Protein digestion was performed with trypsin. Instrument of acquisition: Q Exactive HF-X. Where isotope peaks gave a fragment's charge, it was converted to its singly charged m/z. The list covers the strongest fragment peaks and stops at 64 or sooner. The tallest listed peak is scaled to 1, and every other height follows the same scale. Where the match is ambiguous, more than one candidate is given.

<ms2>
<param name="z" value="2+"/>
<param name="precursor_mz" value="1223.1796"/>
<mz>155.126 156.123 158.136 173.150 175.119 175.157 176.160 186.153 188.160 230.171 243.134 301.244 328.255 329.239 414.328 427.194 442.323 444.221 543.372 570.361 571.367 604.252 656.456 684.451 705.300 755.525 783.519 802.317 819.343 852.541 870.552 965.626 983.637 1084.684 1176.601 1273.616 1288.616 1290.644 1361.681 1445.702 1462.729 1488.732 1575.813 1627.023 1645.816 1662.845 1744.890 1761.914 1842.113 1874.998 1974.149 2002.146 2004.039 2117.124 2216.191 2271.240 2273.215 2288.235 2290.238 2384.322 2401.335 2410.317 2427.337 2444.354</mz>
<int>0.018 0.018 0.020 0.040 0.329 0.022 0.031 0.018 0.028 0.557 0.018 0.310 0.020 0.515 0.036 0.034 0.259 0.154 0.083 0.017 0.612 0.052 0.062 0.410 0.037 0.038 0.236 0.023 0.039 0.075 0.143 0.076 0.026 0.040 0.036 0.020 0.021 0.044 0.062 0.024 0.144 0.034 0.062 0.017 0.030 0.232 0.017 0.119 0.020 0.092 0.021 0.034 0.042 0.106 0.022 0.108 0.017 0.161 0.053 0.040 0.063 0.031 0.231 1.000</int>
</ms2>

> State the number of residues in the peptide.
18 residues.

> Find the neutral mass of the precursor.
Neutral mass = 2 × (m/z − 1.00728) = 2444.345 Da.

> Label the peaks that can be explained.
175.119 is y1, 230.171 is whole tag, 243.134 is LE internal, 301.244 is a1, 329.239 is b1, 414.328 is a2, 427.194 is y4-NH3, 442.323 is b2, 444.221 is y4, 543.372 is a3, 571.367 is b3, 604.252 is y5, 656.456 is a4, 684.451 is b4, 705.300 is y6, 755.525 is a5, 783.519 is b5, 802.317 is y7-NH3, 819.343 is y7, 852.541 is b6-H2O, 870.552 is b6, 965.626 is b7-H2O, 983.637 is b7, 1084.684 is b8, 1176.601 is y8, 1273.616 is y9-NH3, 1290.644 is y9, 1361.681 is y10, 1445.702 is y11-NH3, 1462.729 is y11, 1575.813 is y12, 1627.023 is b11, 1645.816 is y13-NH3, 1662.845 is y13, 1744.890 is y14-NH3, 1761.914 is y14, 1842.113 is b13, 1874.998 is y15, 1974.149 is a14, 2002.146 is b14, 2004.039 is y16, 2117.124 is y17, 2271.240 is b17

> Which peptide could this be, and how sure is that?
(tmt)-VLELVSITANK(tmt)NTC(cam)PGDR [near certain]

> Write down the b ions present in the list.
b1, b2, b3, b4, b5, b6, b7, b8, b11, b13, b14 and b17.